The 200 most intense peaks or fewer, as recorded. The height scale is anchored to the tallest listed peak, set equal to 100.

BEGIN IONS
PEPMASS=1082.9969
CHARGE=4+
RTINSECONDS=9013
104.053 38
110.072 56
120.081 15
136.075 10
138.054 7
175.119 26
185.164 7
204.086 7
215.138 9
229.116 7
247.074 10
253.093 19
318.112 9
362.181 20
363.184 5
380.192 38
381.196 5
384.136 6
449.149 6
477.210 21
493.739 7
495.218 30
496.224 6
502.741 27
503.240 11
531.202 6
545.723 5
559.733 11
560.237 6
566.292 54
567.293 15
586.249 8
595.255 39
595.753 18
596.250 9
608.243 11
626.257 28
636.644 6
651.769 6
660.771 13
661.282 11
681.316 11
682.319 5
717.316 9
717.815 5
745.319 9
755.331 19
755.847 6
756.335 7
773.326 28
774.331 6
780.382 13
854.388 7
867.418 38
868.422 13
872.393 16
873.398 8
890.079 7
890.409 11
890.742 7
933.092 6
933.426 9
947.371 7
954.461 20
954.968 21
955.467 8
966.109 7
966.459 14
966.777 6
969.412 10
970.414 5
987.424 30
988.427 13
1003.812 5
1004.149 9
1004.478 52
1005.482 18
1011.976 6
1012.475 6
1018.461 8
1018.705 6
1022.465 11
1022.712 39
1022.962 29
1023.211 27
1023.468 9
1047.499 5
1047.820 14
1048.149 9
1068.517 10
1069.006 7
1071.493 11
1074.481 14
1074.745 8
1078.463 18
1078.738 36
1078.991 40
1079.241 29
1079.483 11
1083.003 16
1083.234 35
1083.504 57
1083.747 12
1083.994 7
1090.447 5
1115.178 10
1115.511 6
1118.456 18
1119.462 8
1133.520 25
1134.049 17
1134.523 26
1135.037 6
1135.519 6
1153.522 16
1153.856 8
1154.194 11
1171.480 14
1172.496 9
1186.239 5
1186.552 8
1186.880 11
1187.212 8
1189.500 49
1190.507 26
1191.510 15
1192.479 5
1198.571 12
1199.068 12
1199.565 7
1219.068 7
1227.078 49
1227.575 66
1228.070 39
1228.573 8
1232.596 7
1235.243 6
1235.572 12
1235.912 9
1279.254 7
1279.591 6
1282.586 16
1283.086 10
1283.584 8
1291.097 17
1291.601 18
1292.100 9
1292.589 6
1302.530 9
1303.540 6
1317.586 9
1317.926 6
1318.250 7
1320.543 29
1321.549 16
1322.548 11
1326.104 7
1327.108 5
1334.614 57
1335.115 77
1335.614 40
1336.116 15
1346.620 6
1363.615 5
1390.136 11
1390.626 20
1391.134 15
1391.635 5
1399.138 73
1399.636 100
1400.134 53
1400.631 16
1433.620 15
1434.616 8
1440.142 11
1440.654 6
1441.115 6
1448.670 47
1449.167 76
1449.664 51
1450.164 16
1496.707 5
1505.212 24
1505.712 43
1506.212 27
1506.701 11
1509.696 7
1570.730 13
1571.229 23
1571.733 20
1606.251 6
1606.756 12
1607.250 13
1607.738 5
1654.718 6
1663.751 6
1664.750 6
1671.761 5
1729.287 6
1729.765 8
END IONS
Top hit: ELHDMFVDMAMLVESQGEMIDRIEYNVEHSVDYVER, probability 99%
PTMs: none
Chemical formula: C186H286N48O63S4
Monoisotopic mass: 4327.9534 Da
Share of listed intensity explained: 83%
Bond coverage: 30 of 35
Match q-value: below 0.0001
From protein: Syntaxin-1B (Stx1b, P61264)
Protein positions: 210-245
Organism: Mus musculus
Residues whose order the peaks leave open: E1-L2, R22-E24, Y33-E35
Identified fragments:
1399.636 → y23(2+) iso1
1335.115 → y22(2+) iso1
1449.167 → y24(2+) iso1
1399.138 → y23(2+)
1227.575 → y20(2+) iso1
1334.614 → y22(2+)
110.072 → Imm-H
566.292 → y4
1400.134 → y23(2+) iso2
1004.478 → y8
1449.664 → y24(2+) iso2
1189.500 → b10
1227.078 → y20(2+)
1448.670 → y24(2+)
1505.712 → y25(2+) iso1
1335.614 → y22(2+) iso2
1078.991 → prec-NH3(4+) iso1
1228.070 → y20(2+) iso2
595.255 → b10(2+)
1022.712 → y34(4+) iso1
104.053 → Imm-M
867.418 → y7
380.192 → b3
1078.738 → prec-NH3(4+)
495.218 → b4
987.424 → b8
1022.962 → y34(4+) iso2
1320.543 → b11
1079.241 → prec-NH3(4+) iso2
626.257 → b5
773.326 → b6
502.741 → y8(2+)
1023.211 → y34(4+) iso3
1506.212 → y25(2+) iso2
175.119 → y1
1134.523 → y9 iso1
1190.507 → b10 iso1
1133.520 → y9
1505.212 → y25(2+)
1571.229 → y26(2+) iso1
477.210 → b4-H2O
954.968 → y15(2+) iso1
1571.733 → y26(2+) iso2
1390.626 → y23-H2O(2+) iso1
954.461 → y15(2+)
362.181 → b3-H2O
253.093 → internal HD
1005.482 → y8 iso1
1118.456 → b9
1291.601 → y21(2+) iso1
595.753 → b10(2+) iso1
1291.097 → y21(2+)
1134.049 → y18(2+)
872.393 → b7
1282.586 → y21-NH3(2+)
1321.549 → b11 iso1
1400.631 → y23(2+) iso3
1450.164 → y24(2+) iso3
1191.510 → b10 iso2
1336.116 → y22(2+) iso3
1433.620 → b12
567.293 → y4 iso1
120.081 → Imm-F
1391.134 → y23-H2O(2+) iso2
1171.480 → b10-H2O
1570.730 → y26(2+)
868.422 → y7 iso1
1607.250 → y27(2+) iso2
780.382 → y6
660.771 → b11(2+)
988.427 → b8 iso1
1606.756 → y27(2+) iso1
1199.068 → y19(2+) iso1
1235.572 → y31(3+) iso1
1198.571 → y19(2+)
1322.548 → b11 iso2
608.243 → b5-H2O
681.316 → y5
1079.483 → prec-NH3(4+) iso3
1390.136 → y23-H2O(2+)
890.409 → y22(3+) iso1
1022.465 → y34(4+)
1506.701 → y25(2+) iso3
503.240 → y8(2+) iso1
559.733 → b9(2+)
1283.086 → y21-NH3(2+) iso1
969.412 → b8-H2O
247.074 → internal DM
136.075 → Imm-Y
1068.517 → y17(2+)
1292.100 → y21(2+) iso2
717.316 → b12(2+)
318.112 → internal DMA
1004.149 → y25(3+) iso1
1302.530 → b11-H2O
1235.912 → y31(3+) iso2
933.426 → y23(3+) iso1
215.138 → a2
596.250 → b10(2+) iso2
1119.462 → b9 iso1
586.249 → b10-H2O(2+)
1434.616 → b12 iso1
873.398 → b7 iso1
955.467 → y15(2+) iso2
1228.573 → y20(2+) iso3
1283.584 → y21-NH3(2+) iso2
890.079 → y22(3+)
1232.596 → y10
966.109 → y24(3+)
493.739 → y8-H2O(2+)
1326.104 → y22-NH3(2+)
229.116 → internal VE
890.742 → y22(3+) iso2
1509.696 → y12
1199.565 → y19(2+) iso2
854.388 → b7-H2O
1012.475 → y16(2+) iso1
1011.976 → y16(2+)
1606.251 → y27(2+)
449.149 → internal DMAM
1303.540 → b11-H2O iso1
1346.620 → y11
496.224 → b4 iso1
774.331 → b6 iso1
636.644 → y15(3+)
531.202 → internal HDMF
560.237 → b9(2+) iso1
651.769 → b11-H2O(2+)
1654.718 → b28-NH3(2+)
1235.243 → y31(3+)
1729.287 → y29(2+)
1135.519 → y9 iso2
933.092 → y23(3+)
1496.707 → y25-NH3(2+)
1607.738 → y27(2+) iso3
1391.635 → y23-H2O(2+) iso3
970.414 → b8-H2O iso1
1671.761 → y28(2+)
363.184 → b3-H2O iso1
1047.499 → y26(3+)
682.319 → y5 iso1
717.815 → b12(2+) iso1
381.196 → b3 iso1
1003.812 → y25(3+)

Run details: This one is from Mus musculus. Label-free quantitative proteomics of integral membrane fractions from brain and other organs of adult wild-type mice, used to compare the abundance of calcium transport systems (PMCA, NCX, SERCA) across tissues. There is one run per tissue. Sample conditions: genotype: wild type; material: forebrain; extract: integral membrane fraction (carbonate-extracted); time: adult. Proteins were cut into peptides with trypsin.